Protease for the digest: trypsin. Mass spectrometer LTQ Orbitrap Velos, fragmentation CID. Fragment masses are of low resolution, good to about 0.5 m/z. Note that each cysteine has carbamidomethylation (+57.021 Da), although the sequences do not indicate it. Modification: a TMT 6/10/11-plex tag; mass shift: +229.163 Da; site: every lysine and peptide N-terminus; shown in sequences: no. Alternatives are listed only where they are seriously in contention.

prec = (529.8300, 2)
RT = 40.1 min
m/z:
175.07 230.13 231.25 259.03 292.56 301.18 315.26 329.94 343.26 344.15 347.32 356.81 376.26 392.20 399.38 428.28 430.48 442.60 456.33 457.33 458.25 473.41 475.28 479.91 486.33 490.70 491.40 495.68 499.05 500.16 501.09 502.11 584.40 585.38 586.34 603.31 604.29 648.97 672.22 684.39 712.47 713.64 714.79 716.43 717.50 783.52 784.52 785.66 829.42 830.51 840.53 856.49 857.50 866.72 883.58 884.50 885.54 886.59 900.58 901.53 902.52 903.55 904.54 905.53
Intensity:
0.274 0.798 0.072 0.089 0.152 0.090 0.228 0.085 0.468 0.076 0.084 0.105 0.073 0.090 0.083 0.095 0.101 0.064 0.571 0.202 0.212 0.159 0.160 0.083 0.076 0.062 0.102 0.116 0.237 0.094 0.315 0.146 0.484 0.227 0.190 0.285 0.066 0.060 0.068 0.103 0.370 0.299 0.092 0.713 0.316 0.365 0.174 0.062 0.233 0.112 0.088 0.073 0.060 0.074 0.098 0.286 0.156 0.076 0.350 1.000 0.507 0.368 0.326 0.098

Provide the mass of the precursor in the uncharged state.
By the relation M = (m/z − 1.00728) × 2, M is 1057.645 Da.

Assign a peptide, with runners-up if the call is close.
LIQQATR
Est. probability: 0.99

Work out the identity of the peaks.
175.07	y1
347.32	y3
475.28	y4
603.31	y5
716.43	y6
343.26	b1
456.33	b2
584.40	b3
712.47	b4
783.52	b5
884.50	b6
458.25	y4-NH3
315.26	a1
428.28	a2
856.49	a6
457.33	b2 isotope
585.38	b3 isotope
604.29	y5 isotope
717.50	y6 isotope
784.52	b5 isotope
885.54	b6 isotope

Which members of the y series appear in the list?
y1, y3, y4, y5 and y6.